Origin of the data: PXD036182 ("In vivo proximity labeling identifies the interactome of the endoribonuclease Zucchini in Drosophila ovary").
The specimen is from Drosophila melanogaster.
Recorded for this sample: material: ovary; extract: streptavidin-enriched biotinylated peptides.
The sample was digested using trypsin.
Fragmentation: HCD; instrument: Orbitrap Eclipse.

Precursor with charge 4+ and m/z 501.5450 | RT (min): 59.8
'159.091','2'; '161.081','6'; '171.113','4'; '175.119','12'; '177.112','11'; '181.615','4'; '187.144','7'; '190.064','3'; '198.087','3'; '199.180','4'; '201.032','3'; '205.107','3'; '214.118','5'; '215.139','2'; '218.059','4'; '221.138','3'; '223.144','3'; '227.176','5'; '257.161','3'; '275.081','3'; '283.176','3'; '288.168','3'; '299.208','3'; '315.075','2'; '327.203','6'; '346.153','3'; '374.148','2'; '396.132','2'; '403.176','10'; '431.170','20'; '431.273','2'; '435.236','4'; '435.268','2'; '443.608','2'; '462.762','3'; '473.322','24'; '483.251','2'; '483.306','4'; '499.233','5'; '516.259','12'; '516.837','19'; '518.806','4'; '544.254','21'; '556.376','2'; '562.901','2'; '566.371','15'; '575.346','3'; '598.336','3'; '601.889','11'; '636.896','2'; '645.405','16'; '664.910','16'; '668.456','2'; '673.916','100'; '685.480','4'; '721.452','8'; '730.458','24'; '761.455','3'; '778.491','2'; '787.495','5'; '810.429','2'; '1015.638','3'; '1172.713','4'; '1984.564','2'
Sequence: GC(cam)GGVIIGSAVSFLILKRR (almost certain, 99%)
Mods: carbamidomethylation on C2; Molecular formula: C89H155N27O23S; Calculated monoisotopic mass: 2002.1510 Da; Precursor error: -0.0 ppm; Cleavages seen: 12 of 18; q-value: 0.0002; From protein: MICOS complex subunit MIC10 (Mic10b, Q8SY69); Position in protein: 27-45; Species: Drosophila melanogaster; Stretches of unproven order: G1-C2, G4-V5, F13-L14, I15-R18
Interpreted peaks:
175.119,y1
685.480,y5
473.322,y7++
516.837,y8++
566.371,y9++
601.889,y10++
645.405,y11++
673.916,y12++
730.458,y13++
218.059,b2
275.081,b3
431.170,b5
544.254,b6
668.456,y5-NH3
1015.638,y8-NH3
636.896,y11-NH3++
664.910,y12-H2O++
721.452,y13-H2O++
778.491,y14-NH3++
190.064,a2
403.176,a5
516.259,a6
171.113,int IG
199.180,int II-CO
214.118,int GGV
227.176,int II
327.203,int GGVI
374.148,int C(cam)GGV